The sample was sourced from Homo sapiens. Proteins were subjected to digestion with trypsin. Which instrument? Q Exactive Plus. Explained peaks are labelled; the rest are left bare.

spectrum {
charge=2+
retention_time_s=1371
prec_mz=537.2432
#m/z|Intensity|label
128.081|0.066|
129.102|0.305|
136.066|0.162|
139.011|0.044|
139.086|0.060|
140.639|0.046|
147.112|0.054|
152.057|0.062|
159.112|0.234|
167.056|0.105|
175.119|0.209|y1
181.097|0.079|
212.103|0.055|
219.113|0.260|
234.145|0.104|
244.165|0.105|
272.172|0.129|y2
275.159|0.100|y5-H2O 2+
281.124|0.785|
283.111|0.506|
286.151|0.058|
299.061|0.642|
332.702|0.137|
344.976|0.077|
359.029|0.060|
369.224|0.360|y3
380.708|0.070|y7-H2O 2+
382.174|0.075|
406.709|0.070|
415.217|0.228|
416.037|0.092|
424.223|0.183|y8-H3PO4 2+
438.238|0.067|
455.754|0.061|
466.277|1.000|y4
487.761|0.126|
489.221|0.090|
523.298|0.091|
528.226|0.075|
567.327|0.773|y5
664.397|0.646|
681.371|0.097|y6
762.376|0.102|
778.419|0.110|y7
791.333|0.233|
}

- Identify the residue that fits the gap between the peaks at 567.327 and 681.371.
  Gap: 114.044 | Match: asparagine (N) | Residue mass: 114.043

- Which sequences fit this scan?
  AGS[Phospho]PNTPPPR
Confidence: near certain

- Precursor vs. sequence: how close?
  A theoretical m/z of 537.2424 puts the error at +1.5 ppm.